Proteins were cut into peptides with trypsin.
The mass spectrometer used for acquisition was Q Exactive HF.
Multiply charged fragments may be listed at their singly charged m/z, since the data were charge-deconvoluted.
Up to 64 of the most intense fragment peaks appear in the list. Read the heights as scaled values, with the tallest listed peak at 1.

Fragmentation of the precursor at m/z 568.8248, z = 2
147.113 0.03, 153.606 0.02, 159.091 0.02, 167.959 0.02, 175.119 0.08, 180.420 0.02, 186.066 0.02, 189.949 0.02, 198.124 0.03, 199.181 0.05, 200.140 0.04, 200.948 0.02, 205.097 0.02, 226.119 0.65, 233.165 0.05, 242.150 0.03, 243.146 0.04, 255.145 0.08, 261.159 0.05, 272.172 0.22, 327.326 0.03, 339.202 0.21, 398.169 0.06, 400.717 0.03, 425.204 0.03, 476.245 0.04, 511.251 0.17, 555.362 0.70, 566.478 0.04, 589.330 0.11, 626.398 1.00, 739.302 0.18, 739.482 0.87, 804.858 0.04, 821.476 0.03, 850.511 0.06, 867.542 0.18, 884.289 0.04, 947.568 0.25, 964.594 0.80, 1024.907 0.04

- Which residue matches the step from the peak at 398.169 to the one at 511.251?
  The peaks are 113.082 apart, matching leucine or isoleucine (L/I) with residue mass 113.084.

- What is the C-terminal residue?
  Arginine, written R.

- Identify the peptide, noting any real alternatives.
  GDPQLAGLIPR (confidence 99%)

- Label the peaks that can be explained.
  m/z 175.119: y1
m/z 198.124: int PQ-CO
m/z 226.119: int PQ
m/z 242.150: int QL
m/z 255.145: y2-NH3
m/z 272.172: y2
m/z 339.202: int PQL
m/z 398.169: b4
m/z 511.251: b5
m/z 555.362: y5
m/z 626.398: y6
m/z 739.482: y7
m/z 850.511: y8-NH3
m/z 867.542: y8
m/z 947.568: y9-NH3
m/z 964.594: y9

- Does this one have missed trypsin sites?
  Missed cleavages: none.